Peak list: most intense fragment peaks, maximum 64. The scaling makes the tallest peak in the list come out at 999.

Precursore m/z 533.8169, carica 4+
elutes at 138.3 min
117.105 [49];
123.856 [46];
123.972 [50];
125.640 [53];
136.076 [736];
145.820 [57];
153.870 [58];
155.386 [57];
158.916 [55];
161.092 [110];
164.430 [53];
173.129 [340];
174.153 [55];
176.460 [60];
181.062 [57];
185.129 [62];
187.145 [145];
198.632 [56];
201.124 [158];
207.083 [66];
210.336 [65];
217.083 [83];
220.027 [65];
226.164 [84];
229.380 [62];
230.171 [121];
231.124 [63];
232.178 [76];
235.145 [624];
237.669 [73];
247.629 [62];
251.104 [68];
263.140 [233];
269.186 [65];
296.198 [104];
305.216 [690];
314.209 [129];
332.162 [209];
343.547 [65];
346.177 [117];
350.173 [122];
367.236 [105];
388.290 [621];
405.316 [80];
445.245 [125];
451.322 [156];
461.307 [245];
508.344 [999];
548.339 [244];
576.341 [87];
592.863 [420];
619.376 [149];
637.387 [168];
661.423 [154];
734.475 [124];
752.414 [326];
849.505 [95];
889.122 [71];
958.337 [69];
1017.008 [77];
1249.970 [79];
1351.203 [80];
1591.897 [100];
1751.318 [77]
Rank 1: VYSILASTLK(+304.21)DEGK(+304.21)
Estimated confidence: 99%
Lower-ranked matches: none in contention
Modifications: a TMTpro tag on K10 and a TMTpro tag on K14
Elemental formula: C84[13C]14H164N18[15N]4O29
Calculated mass: 2131.2386 Da
Precursor error: -0.0 ppm
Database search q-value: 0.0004
Species: Mus musculus
Residues whose order the peaks leave open: V1-Y2, A6-L9
Identified fragments:
136.076  imm(Y)
173.129  int. SI-28
185.129  int. LA
201.124  int. SI
226.164  y1^2
235.145  a2
251.104  int. YS
263.140  b2
296.198  int. SIL-18
305.216  intact tag
314.209  int. SIL
332.162  b3-18
350.173  b3
445.245  b4-18
451.322  y1
508.344  y2
548.339  int. K(+304.21)D
576.341  b5
592.863  y5^2
619.376  y3-18
637.387  y3
661.423  int. LK(+304.21)D
734.475  int. STLK(+304.21)
752.414  y4

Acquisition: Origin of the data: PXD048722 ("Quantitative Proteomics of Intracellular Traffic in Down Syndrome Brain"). Derived from Mus musculus. Sample conditions: strain: Ts65Dn x B6C3F1 offspring; material: cerebral cortex synaptic fraction; extract: Triton-insoluble synaptic fraction. Digestion: trypsin. Data acquired on Orbitrap Fusion.